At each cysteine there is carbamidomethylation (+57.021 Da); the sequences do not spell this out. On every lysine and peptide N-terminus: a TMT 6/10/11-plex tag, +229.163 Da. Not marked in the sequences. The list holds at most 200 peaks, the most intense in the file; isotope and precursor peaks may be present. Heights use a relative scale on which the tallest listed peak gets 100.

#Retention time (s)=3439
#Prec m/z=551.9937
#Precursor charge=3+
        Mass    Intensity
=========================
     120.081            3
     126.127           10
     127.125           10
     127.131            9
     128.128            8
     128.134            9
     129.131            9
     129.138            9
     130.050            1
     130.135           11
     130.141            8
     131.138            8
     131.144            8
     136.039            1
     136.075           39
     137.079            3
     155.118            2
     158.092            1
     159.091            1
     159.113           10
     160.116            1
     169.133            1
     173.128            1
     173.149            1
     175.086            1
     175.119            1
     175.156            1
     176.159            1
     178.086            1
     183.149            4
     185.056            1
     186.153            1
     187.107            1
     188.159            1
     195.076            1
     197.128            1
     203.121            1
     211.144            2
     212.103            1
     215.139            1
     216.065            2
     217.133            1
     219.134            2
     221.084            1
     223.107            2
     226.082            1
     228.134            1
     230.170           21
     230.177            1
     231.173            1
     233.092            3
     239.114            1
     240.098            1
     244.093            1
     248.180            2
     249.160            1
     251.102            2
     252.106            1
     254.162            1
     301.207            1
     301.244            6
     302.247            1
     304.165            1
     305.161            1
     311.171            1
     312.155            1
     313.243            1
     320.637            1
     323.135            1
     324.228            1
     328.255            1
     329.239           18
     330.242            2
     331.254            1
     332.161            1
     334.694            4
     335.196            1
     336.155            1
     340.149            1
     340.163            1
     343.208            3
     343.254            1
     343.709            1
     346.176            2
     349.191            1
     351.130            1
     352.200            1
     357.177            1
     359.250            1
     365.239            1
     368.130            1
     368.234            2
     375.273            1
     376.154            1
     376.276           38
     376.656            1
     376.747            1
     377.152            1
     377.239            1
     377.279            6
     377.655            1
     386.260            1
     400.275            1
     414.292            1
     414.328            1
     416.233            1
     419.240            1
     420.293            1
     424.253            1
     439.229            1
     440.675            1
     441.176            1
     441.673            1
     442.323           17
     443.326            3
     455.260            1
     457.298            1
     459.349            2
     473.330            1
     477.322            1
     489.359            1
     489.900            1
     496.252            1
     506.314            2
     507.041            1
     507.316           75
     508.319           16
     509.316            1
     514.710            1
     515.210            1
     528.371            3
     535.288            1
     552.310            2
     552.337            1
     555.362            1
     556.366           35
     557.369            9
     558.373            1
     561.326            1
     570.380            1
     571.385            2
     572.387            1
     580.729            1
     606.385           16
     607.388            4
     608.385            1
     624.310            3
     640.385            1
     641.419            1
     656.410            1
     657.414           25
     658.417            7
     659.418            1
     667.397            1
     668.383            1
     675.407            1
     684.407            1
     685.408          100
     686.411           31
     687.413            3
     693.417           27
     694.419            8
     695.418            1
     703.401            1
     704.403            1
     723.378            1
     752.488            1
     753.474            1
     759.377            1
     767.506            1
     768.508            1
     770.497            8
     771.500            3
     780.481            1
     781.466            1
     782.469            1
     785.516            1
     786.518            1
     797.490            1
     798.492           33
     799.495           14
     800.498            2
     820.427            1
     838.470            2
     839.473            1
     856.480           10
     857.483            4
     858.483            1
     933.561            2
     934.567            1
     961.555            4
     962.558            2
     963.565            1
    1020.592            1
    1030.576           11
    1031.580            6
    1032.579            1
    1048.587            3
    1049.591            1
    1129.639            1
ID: VLNELYSVMK (prob. 0.99)
Modifications: only the fixed ones
Molecular formula: C70[13C]8H130N14[15N]2O20S
Intensity explained: 86%
Measured neutral mass: 1652.959 Da
Residues the ladder does not order: none
Assignments: 126.127 = reporter ion, 127.125 = reporter ion, 127.131 = reporter ion, 128.128 = reporter ion, 128.134 = reporter ion, 129.131 = reporter ion, 129.138 = reporter ion, 130.135 = reporter ion, 130.141 = reporter ion, 131.138 = reporter ion, 131.144 = reporter ion, 136.075 = imm Y, 137.079 = imm Y 13C, 159.113 = SV-CO internal, 160.116 = SV-CO internal 13C, 187.107 = SV internal, 223.107 = YS-CO internal, 226.082 = NE-H2O internal, 228.134 = LN internal, 230.170 = tag ion, 231.173 = tag ion 13C, 233.092 = YS-H2O internal, 244.093 = NE internal, 251.102 = YS internal, 252.106 = YS internal 13C, 254.162 = y_2++, 301.244 = a_1, 302.247 = a_1 13C, 329.239 = b_1, 330.242 = b_1 13C, 357.177 = LNE internal, 359.250 = y_1-NH3, 376.276 = y_1, 414.328 = a_2, 442.323 = b_2, 443.326 = b_2 13C, 507.316 = y_2, 508.319 = y_2 13C, 528.371 = a_3, 556.366 = b_3, 557.369 = b_3 13C, 558.373 = b_3 13C2, 606.385 = y_3, 607.388 = y_3 13C, 657.414 = a_4, 658.417 = a_4 13C, 659.418 = a_4 13C2, 667.397 = b_4-H2O, 668.383 = b_4-NH3, 675.407 = y_4-H2O, 685.408 = b_4, 686.411 = b_4 13C, 687.413 = b_4 13C2, 693.417 = y_4, 694.419 = y_4 13C, 695.418 = y_4 13C2, 770.497 = a_5, 771.500 = a_5 13C, 780.481 = b_5-H2O, 781.466 = b_5-NH3, 782.469 = b_5-NH3 13C, 798.492 = b_5, 799.495 = b_5 13C, 800.498 = b_5 13C2, 838.470 = y_5-H2O, 839.473 = y_5-H2O 13C, 856.480 = y_5, 857.483 = y_5 13C, 858.483 = y_5 13C2, 933.561 = a_6, 934.567 = a_6 13C, 961.555 = b_6, 962.558 = b_6 13C, 963.565 = b_6 13C2, 1020.592 = a_7, 1030.576 = b_7-H2O, 1031.580 = b_7-H2O 13C, 1032.579 = b_7-H2O 13C2, 1048.587 = b_7, 1049.591 = b_7 13C, 1129.639 = b_8-H2O

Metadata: The material is from Rattus norvegicus. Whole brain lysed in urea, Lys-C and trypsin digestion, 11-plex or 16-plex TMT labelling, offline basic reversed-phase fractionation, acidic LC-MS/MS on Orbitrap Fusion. Sample conditions: material: whole brain. The protease here was trypsin. Fragmentation was carried out by HCD, with Orbitrap Fusion as the instrument.